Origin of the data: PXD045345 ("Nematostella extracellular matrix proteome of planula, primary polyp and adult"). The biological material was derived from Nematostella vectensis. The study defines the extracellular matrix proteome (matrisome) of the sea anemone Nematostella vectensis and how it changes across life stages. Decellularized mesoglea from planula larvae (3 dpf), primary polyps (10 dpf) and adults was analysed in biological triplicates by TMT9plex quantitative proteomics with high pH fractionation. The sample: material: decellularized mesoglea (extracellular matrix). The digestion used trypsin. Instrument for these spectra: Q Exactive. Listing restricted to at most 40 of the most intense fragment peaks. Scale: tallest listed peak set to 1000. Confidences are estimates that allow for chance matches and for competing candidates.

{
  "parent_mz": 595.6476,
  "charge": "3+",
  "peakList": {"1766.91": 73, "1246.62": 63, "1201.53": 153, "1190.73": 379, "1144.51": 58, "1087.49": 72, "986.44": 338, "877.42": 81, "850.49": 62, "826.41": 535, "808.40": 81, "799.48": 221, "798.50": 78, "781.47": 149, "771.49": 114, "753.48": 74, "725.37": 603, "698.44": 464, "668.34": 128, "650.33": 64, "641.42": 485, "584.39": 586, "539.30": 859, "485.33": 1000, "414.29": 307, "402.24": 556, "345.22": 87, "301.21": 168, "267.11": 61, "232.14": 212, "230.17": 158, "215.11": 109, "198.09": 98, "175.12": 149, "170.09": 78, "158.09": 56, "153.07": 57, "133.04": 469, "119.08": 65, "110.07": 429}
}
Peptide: (tmt)-ALAVGGTC(cam)TGEHGIGR (prob. 0.99)
PTMs: a TMT 6/10/11-plex tag on the N-terminus and carbamidomethylation on C8 | Chemical formula: C71[13C]4H126N23[15N]O24S | Theoretical neutral mass: 1783.9202 Da | Error: +0.4 ppm | Cleavages seen: 15 of 15 | From protein: Probable D-lactate dehydrogenase, mitochondrial (NEMVEDRAFT_v1g173328, A7SQV7) | Organism: Nematostella vectensis | Measured neutral mass: 1783.921 Da | Order not shown by the fragments: none
Interpreted peaks:
m/z 110.07: H immonium
m/z 133.04: C(cam) immonium
m/z 158.09: y1-NH3
m/z 175.12: y1
m/z 215.11: y2-NH3
m/z 230.17: tag ion
m/z 232.14: y2
m/z 267.11: int EH
m/z 301.21: b1
m/z 345.22: y3
m/z 402.24: y4
m/z 414.29: b2
m/z 485.33: b3
m/z 539.30: y5
m/z 584.39: b4
m/z 641.42: b5
m/z 650.33: y6-H2O
m/z 668.34: y6
m/z 698.44: b6
m/z 725.37: y7
m/z 771.49: a7
m/z 781.47: b7-H2O
m/z 799.48: b7
m/z 808.40: y8-H2O
m/z 826.41: y8
m/z 986.44: y9
m/z 1087.49: y10
m/z 1144.51: y11
m/z 1201.53: y12
m/z 1246.62: b11